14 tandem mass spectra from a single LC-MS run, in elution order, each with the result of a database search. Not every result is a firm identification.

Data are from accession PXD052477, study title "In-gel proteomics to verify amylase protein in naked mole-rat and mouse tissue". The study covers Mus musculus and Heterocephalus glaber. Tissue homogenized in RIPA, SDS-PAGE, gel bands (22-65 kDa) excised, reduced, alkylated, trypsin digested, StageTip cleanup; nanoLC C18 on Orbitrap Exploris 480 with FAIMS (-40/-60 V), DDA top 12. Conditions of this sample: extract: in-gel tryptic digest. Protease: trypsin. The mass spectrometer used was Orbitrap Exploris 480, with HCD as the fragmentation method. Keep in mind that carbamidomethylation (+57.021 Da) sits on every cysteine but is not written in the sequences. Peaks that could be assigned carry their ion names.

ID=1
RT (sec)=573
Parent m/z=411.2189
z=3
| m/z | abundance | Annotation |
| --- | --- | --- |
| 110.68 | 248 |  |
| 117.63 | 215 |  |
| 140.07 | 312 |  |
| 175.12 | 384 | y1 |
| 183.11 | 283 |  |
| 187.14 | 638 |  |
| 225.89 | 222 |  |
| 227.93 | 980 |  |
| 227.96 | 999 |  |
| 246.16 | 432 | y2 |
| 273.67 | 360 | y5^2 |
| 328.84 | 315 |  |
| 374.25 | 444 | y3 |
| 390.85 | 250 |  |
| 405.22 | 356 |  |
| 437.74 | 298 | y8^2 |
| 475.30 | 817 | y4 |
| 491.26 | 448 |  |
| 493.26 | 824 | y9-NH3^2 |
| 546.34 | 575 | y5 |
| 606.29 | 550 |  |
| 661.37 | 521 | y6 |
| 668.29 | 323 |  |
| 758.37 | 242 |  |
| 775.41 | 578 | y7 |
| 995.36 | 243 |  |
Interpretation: QTQVNDATKAR
Confidence: 0.99
Share of listed intensity explained: 44%

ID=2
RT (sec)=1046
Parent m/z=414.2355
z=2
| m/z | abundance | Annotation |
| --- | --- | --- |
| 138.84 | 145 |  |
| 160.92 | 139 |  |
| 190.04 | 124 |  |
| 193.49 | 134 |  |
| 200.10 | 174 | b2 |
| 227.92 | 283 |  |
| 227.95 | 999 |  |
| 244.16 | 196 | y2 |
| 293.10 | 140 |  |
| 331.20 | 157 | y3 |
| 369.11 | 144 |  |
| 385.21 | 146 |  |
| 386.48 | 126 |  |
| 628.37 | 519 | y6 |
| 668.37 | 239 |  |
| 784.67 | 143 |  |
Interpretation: AQPSLSPK
Confidence: 0.90
Share of listed intensity explained: 27%

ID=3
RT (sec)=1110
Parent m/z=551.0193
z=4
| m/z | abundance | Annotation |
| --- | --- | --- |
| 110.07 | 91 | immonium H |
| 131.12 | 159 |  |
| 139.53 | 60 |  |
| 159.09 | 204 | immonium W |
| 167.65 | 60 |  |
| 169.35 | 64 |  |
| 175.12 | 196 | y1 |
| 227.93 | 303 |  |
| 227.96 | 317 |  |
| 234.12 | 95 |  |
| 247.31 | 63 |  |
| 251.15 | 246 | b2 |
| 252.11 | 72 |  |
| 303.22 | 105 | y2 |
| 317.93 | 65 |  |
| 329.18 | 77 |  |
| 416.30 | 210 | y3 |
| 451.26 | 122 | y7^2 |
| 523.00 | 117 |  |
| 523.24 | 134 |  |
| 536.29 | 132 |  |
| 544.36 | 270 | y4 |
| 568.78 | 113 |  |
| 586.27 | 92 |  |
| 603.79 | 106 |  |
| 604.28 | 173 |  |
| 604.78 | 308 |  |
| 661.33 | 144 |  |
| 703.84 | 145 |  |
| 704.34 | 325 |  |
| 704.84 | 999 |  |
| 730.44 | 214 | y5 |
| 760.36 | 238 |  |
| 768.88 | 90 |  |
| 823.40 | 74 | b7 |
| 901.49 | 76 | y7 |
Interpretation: LHNKSNEDQSM[+15.9949]GNWQIKR
Confidence: 0.90
Share of listed intensity explained: 29%

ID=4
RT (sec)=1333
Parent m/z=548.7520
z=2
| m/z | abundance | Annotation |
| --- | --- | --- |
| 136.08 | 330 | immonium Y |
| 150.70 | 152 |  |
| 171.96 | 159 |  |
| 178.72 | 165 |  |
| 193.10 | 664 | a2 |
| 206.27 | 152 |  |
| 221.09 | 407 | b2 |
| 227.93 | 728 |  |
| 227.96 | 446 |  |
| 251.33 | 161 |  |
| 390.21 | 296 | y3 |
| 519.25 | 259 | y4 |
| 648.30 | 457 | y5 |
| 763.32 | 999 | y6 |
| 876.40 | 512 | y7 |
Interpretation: GYLDEETNR
Confidence: 0.99
Share of listed intensity explained: 67%

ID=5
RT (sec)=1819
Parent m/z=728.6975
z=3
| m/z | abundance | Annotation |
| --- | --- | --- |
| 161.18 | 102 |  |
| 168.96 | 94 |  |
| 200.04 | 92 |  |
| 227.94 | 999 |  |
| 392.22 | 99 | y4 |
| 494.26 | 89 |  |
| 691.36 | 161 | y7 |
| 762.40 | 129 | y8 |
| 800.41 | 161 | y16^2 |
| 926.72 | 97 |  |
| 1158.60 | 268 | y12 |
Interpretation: QAQEQPSEKPADIAGLEGSTK
Confidence: 0.90
Share of listed intensity explained: 36%

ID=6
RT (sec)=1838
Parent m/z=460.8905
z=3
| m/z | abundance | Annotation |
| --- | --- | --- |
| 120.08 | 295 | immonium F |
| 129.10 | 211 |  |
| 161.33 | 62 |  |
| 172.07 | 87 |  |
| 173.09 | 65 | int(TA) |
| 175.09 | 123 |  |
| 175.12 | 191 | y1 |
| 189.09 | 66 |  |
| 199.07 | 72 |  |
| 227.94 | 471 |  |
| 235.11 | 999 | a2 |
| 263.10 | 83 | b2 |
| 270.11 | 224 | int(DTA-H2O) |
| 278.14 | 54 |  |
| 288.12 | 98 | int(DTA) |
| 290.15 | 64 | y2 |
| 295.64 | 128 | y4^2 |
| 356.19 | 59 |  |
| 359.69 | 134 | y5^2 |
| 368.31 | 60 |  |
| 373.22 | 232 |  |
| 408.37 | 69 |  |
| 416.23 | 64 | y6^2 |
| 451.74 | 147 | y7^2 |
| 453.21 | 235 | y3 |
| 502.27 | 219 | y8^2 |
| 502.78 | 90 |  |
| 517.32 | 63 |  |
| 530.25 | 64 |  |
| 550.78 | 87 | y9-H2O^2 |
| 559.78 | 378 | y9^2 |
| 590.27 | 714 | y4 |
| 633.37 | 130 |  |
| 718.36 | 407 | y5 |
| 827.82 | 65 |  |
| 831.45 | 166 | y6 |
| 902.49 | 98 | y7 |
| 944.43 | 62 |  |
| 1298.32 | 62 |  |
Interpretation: DFDTALKHYDR
Confidence: 0.99
Share of listed intensity explained: 70%

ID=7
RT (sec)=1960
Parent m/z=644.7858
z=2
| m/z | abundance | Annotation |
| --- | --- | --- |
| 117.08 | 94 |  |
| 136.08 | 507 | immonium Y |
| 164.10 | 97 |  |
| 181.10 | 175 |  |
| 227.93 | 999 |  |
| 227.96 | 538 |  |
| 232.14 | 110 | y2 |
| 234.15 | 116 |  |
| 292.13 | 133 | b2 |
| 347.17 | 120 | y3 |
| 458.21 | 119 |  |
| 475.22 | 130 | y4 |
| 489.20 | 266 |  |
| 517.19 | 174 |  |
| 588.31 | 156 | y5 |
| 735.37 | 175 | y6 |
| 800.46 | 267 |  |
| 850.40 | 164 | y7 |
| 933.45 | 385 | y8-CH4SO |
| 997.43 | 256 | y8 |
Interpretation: YQM[+15.9949]DFLQDGR
Confidence: 0.99
Share of listed intensity explained: 43%

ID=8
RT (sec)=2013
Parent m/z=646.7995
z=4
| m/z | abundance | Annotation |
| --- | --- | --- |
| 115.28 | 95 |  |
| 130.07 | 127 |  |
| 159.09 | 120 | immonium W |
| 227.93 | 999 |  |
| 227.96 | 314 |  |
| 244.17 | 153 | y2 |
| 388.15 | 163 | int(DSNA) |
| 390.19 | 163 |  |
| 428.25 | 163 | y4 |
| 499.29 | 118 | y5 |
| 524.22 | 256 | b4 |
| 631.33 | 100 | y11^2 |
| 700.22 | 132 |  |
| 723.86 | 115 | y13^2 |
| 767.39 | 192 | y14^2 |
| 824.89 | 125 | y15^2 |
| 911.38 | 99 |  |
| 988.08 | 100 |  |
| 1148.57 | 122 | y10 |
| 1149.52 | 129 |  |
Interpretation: KM[+15.9949]M[+15.9949]TPWEDSNAIQDKYDAPSPK
Confidence: 0.90
Share of listed intensity explained: 43%

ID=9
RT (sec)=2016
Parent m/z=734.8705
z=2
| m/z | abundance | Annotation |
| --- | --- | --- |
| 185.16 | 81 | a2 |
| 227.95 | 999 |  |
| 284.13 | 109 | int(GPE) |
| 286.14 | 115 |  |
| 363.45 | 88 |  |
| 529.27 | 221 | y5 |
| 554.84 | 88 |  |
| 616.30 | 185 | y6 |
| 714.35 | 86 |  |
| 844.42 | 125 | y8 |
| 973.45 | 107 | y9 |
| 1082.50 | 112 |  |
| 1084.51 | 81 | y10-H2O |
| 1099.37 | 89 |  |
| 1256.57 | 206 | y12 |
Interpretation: LVGPEEDLSPGEAR
Confidence: 0.90
Share of listed intensity explained: 41%

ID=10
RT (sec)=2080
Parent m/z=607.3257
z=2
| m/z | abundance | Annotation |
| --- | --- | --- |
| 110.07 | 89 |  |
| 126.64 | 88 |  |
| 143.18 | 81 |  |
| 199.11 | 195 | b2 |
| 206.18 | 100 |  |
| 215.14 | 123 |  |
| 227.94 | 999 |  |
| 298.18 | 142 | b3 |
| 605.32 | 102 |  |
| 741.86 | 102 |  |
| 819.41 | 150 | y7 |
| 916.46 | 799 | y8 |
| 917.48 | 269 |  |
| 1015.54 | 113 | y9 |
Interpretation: TPVPSDIEISR
Confidence: 0.90
Share of listed intensity explained: 42%

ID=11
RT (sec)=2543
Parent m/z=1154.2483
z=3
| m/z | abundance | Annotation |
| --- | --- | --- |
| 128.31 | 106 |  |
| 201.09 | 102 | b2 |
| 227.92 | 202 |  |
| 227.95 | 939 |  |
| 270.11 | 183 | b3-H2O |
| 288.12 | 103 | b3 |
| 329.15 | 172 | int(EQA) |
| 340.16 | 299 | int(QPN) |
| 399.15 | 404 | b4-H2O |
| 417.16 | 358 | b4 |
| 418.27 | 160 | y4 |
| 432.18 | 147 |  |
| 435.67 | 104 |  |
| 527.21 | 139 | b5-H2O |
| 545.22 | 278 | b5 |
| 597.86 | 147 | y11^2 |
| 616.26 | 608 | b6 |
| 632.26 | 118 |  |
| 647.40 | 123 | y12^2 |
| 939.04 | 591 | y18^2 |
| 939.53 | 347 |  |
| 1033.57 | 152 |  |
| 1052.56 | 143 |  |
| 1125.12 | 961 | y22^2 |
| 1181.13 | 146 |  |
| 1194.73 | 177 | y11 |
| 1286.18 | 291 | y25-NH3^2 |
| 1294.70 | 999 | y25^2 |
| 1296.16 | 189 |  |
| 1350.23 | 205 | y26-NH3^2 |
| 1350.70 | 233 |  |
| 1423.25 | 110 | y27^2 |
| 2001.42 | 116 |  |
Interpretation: [+42.0106]-ASSEQAEQPNQPSSTPGSENVVPREPLIATAVK
Confidence: 0.90
Share of listed intensity explained: 69%

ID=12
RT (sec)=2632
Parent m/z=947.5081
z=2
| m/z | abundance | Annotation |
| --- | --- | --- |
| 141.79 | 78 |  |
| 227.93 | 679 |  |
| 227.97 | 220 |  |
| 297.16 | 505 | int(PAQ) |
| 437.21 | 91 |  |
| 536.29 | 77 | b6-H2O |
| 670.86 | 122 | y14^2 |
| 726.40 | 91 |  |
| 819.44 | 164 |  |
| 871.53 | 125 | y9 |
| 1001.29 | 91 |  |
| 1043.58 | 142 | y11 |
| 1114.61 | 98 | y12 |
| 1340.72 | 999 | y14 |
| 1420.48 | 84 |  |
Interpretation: ASVPAQPEAGDASLALGALR
Confidence: 0.60

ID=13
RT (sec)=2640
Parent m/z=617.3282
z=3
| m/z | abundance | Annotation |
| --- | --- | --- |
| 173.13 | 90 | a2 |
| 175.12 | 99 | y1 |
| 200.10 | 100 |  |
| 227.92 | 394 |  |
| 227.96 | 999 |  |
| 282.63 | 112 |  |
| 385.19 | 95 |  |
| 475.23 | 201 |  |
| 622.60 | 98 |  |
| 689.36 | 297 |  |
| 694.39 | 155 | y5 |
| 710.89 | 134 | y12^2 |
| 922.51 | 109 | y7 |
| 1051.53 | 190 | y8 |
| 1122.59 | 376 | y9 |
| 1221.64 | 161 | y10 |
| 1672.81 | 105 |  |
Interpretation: LSTQAQVAEDILDKYR
Confidence: 0.90
Share of listed intensity explained: 35%

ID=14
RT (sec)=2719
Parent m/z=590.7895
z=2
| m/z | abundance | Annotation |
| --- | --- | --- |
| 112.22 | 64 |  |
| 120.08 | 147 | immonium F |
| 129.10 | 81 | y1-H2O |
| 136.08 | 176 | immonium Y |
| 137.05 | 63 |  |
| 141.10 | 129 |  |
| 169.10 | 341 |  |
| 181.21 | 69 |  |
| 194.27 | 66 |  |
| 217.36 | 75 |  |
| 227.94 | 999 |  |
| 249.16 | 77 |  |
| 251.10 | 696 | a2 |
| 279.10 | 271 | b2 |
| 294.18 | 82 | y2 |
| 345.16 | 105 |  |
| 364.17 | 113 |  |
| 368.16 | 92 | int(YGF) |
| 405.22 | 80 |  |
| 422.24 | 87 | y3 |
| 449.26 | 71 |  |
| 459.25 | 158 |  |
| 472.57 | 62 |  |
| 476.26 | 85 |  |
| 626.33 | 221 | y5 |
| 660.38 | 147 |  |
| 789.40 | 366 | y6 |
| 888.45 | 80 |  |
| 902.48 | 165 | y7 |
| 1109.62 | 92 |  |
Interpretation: DYIYGFQFK
Confidence: 0.99
Share of listed intensity explained: 45%